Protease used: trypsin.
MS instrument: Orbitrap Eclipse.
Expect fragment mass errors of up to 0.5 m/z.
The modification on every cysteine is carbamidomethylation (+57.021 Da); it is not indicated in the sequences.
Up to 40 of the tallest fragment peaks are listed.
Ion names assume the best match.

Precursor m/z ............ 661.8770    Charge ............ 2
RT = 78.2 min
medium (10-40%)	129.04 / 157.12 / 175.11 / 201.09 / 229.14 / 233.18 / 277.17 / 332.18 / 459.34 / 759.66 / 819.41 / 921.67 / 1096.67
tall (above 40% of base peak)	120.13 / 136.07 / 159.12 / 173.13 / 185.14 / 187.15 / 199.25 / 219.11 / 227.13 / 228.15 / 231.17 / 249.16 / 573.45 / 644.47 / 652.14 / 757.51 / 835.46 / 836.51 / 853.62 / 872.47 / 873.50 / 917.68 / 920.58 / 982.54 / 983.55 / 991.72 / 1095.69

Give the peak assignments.
573.45 y6, 644.47 y7 +A, 757.51 y8 +L, 920.58 y9 +Y, 991.72 y10 +A, 219.11 b2 +FA, 332.18 b3 +L, 136.07 imm Y

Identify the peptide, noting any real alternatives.
- FALAYLAGAQGLK (confidence 0.99)

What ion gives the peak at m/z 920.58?
Identity of m/z 920.58: y9 - the last 9 residues (YLAGAQGLK), charge 1+.

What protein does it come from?
Apicomplexan specific, related protein (TGME49_219500, S8FZF3), residues 201 to 213.

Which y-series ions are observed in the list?
y6, y7, y8, y9 and y10.

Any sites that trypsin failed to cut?
Count: 0.